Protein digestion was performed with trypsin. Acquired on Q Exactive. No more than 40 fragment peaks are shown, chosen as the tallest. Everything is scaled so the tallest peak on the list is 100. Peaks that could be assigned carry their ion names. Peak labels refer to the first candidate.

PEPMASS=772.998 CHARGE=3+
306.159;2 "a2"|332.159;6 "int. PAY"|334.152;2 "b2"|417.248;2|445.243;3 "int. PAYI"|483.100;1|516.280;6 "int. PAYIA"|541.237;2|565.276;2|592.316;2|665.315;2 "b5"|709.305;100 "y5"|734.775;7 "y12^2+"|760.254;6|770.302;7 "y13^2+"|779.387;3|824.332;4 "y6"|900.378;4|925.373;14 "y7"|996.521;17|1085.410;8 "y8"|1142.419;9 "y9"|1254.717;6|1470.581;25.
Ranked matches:
1. FWPAYIAPNDGC(+57.02)TDPC(+57.02)NYR, 0.99
Molecular formula: C103H141N27O31S2
Share of listed intensity explained: 71%
Observed mass: 2315.972 Da
Order taken from the database: F1-W2, P3-Y5, P8-D10, P15-R19